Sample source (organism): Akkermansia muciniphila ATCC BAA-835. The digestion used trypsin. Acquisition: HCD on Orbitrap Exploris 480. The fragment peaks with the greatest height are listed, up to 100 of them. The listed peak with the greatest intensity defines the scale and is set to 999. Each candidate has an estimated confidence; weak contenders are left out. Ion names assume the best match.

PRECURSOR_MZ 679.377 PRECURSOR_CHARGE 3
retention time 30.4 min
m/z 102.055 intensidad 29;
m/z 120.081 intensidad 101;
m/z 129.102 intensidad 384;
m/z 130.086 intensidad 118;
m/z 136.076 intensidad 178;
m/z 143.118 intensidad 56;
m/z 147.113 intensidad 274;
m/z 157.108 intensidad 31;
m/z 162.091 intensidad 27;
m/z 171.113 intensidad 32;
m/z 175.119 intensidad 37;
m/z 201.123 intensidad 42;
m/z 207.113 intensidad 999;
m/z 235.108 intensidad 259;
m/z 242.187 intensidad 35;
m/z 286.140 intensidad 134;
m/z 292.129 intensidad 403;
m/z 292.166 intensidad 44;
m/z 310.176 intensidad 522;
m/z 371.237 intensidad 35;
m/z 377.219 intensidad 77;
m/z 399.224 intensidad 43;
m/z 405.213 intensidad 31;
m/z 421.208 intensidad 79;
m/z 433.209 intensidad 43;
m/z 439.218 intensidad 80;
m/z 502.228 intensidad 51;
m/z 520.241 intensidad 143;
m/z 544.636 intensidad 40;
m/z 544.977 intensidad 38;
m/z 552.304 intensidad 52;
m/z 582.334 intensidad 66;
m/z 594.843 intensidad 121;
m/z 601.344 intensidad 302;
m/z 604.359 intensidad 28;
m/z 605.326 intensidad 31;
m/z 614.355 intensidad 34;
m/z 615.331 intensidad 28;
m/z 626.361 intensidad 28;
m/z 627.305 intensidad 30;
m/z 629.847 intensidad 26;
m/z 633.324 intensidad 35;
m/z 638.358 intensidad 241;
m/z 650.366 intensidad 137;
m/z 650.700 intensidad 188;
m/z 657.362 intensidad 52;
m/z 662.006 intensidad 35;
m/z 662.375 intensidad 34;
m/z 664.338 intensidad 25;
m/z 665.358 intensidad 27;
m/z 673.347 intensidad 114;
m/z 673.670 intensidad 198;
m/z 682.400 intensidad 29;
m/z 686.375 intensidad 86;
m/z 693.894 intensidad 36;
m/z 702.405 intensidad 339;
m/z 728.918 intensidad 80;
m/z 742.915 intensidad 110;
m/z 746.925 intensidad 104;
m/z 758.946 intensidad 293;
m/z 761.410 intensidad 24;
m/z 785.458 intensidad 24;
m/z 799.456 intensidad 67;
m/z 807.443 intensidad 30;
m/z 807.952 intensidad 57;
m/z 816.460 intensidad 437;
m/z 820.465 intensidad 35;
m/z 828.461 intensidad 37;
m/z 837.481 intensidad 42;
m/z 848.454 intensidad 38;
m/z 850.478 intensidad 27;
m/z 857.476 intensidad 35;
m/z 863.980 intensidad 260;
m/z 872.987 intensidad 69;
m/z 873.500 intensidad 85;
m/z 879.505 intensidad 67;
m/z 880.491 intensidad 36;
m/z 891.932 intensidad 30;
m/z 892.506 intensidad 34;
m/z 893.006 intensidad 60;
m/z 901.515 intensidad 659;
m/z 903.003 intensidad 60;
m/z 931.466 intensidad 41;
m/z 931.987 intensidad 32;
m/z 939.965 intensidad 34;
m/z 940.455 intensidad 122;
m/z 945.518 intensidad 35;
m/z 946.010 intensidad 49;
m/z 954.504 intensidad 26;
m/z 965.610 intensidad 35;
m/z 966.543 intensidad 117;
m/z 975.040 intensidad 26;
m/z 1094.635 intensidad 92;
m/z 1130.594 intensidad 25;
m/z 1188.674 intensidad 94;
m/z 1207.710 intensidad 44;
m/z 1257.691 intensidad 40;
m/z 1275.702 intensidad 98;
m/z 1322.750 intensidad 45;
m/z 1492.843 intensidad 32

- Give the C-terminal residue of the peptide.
  Lysine (K).

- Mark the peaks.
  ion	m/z
E immonium	102.055
F immonium	120.081
y1-H2O	129.102
y1-NH3	130.086
Y immonium	136.076
int GL-CO	143.118
y1	147.113
int GL	171.113
a2	207.113
b2	235.108
int IK	242.187
int GLD	286.140
b3	292.129
y2-H2O	292.166
y2	310.176
a4	377.219
int GLDI	399.224
b4	405.213
y3-H2O	421.208
int FGLD	433.209
y3	439.218
b5-H2O	502.228
b5	520.241
y4	552.304
y15(3+)	582.334
y10(2+)	594.843
y16(3+)	601.344
a6	605.326
y11-NH3(2+)	629.847
b6	633.324
y11(2+)	638.358
y17(3+)	650.366
y17(3+) 13C	650.700
b13(2+)	686.375
y12-NH3(2+)	693.894
y12(2+)	702.405
b14(2+)	742.915
y13(2+)	758.946
b15(2+)	799.456
y14-NH3(2+)	807.952
y14(2+)	816.460
b8	848.454
b16(2+)	863.980
y16-H2O(2+)	892.506
y16-NH3(2+)	893.006
y16(2+)	901.515
y17(2+)	975.040
y10	1188.674
b12	1257.691
y11	1275.702

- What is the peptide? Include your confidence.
  1. SFGLDIKSPGRVNIIEYK 0.99